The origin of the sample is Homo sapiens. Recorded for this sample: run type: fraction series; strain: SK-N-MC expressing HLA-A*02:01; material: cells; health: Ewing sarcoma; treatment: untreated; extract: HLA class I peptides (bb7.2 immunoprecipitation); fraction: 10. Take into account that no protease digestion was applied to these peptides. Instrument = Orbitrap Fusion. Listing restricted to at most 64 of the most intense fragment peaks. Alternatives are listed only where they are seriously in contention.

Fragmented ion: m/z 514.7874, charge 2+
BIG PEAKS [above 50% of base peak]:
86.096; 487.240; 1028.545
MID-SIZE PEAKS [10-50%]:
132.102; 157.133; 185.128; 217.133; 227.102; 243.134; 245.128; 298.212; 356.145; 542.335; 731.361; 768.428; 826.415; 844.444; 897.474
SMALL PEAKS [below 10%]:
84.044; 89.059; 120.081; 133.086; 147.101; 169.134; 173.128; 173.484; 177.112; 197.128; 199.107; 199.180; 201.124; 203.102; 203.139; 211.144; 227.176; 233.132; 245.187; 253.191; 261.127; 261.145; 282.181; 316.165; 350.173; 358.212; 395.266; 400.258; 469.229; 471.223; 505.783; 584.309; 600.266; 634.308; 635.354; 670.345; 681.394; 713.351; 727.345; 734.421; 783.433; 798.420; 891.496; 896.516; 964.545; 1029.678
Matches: {"ALLPFPEEL": 0.99}
Molecular formula: C50H77N9O14 | Calculated mass: 1027.5590 Da | Share of listed intensity explained: 66% | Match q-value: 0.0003 | Protein: Endoplasmic reticulum membrane-associated RNA degradation protein (ERMARD, Q5T6L9) | Residues: 451-459 | Species: Homo sapiens | Observed mass: 1027.560 Da
Ion assignments: immonium E-H2O at 84.04; immonium L/I at 86.10; immonium F at 120.08; y1 at 132.10; a2 at 157.13; b2 at 185.13; int PE-CO at 199.11; int LL-CO at 199.18; int LP at 211.14; int PF-CO at 217.13; int PE at 227.10; int LL at 227.18; y2-H2O at 243.13; int PF at 245.13; y2 at 261.15; b3 at 298.21; int PEE at 356.15; int LPF at 358.21; b4 at 395.27; y4-H2O at 469.23; int PFPE at 471.22; y4 at 487.24; parent-H2O 2+ at 505.78; b5 at 542.34; int PFPEE at 600.27; y5 at 634.31; y6-H2O at 713.35; y6 at 731.36; b7 at 768.43; y7 at 844.44; b8 at 897.47